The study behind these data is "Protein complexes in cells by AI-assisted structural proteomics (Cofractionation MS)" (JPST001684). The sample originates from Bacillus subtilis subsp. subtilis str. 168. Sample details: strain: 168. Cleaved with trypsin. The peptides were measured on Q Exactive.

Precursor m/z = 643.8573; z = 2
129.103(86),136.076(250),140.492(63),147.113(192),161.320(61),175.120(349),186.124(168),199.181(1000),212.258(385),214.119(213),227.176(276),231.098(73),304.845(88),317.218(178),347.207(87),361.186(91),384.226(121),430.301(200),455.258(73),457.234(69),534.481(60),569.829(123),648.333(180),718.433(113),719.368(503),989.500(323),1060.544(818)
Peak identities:
m/z 199.181: a2
m/z 1060.544: y11
m/z 719.368: y7
m/z 175.120: y1
m/z 989.500: y10
m/z 227.176: b2
m/z 214.119: NV internal
m/z 648.333: y6
m/z 186.124: NV-CO internal
m/z 347.207: y3
Putative peptide: IIAGNVATAEATR
Match confidence: 99%
Modifications: none; Calculated monoisotopic mass: 1285.6990 Da; Matched intensity: 64%; Cleavages seen: 6 of 12; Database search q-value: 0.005; From protein: Inosine-5'-monophosphate dehydrogenase (guaB, P21879); Position in protein: 276-288; Cleavage: one end was not made by the enzyme; Residues whose order the peaks leave open: G4-V6, T8-E10, A11-T12